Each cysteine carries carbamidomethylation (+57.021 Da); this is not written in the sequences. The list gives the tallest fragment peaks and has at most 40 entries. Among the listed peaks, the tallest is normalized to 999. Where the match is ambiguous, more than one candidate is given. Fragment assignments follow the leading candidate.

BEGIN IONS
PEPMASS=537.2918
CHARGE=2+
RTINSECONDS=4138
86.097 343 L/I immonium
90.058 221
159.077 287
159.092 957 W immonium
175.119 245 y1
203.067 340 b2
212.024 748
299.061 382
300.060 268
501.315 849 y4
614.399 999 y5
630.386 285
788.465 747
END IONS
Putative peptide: SDAWLVVQR (confident)
Modified residues: none
Monoisotopic mass: 1072.5665 Da
Precursor mass error: +2.3 ppm
Explained intensity: 56%
Neutral mass: 1072.569 Da
Residues the ladder does not order: S1-D2, A3-W4, V6-Q8

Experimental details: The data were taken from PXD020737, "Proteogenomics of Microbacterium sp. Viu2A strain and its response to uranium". The sample was prepared from Microbacterium sp. Proteins were proteolysed with trypsin. The peptides were measured on Q Exactive HF.